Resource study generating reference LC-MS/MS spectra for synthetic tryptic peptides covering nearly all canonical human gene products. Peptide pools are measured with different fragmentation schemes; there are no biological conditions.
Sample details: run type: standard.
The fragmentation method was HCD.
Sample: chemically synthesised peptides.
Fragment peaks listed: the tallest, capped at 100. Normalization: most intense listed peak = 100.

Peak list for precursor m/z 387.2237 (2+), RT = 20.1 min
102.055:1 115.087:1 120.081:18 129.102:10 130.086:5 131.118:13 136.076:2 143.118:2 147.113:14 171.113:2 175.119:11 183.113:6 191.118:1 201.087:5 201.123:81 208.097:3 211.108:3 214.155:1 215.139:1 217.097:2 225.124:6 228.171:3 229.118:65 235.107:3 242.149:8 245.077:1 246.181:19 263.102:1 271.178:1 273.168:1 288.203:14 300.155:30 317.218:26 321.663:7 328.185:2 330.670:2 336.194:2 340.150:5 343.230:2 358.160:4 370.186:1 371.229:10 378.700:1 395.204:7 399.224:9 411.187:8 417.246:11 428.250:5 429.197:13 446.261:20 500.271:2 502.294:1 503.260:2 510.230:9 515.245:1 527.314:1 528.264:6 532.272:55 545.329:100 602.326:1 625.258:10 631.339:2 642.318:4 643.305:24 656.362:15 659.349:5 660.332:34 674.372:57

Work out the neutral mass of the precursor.
772.433 Da, i.e. (m/z − 1.00728) × 2.

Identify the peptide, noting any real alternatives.
VEVEAVK (very strong)

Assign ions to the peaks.
545.329 -> y5, 201.123 -> a2, 229.118 -> b2, 674.372 -> y6, 300.155 -> int VEA, 317.218 -> y3, 446.261 -> y4, 246.181 -> y2, 656.362 -> y6-H2O, 147.113 -> y1, 429.197 -> int EVEA, 129.102 -> y1-H2O, 399.224 -> int VEAV, 528.264 -> b5, 428.250 -> y4-H2O, 130.086 -> y1-NH3, 201.087 -> int EA, 340.150 -> int EVE-H2O, 358.160 -> int EVE, 211.108 -> b2-H2O, 228.171 -> y2-H2O, 328.185 -> b3, 500.271 -> a5, 171.113 -> int AV, 143.118 -> int AV-CO, 527.314 -> y5-H2O, 273.168 -> y5 2+, 102.055 -> E immonium